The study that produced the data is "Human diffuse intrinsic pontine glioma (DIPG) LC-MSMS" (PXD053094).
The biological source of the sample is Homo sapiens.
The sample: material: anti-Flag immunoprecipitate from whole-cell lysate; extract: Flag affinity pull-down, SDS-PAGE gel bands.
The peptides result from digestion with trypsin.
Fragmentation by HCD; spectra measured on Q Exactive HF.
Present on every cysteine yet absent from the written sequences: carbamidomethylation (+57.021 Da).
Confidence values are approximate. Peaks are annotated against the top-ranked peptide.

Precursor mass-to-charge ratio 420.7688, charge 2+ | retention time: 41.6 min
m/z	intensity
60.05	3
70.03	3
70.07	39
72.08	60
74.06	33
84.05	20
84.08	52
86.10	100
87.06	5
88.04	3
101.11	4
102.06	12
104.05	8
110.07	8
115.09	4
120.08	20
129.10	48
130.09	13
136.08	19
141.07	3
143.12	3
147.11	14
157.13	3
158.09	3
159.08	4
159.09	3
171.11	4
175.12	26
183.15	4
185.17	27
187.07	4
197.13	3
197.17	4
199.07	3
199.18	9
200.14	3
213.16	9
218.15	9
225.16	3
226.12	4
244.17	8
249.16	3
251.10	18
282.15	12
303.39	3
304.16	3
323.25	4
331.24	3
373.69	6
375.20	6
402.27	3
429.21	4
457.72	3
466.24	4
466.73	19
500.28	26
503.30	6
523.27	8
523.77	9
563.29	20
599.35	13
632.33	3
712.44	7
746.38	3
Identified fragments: 175.12 [y1 +R]; 304.16 [y2 +E]; 500.28 [y4 +PV]; 599.35 [y5 +V]; 712.44 [y6 +L]; 158.09 [y1-NH3]; 225.16 [b2-NH3]; 323.25 [b3-H2O]; 101.11 [a1]; 70.07 [P immonium]; 72.08 [V immonium]; 84.05 [E-H2O immonium]; 84.08 [K-NH3 immonium]; 86.10 [L/I immonium]; 102.06 [E immonium]
ID: KLVPVER
Reliability: firm
Calculated mass: 839.5229 Da; Precursor mass error: +0.2 ppm; Protein: Elongin-A (ELOA, Q14241); Organism: Homo sapiens; Residues the ladder does not order: P4-V5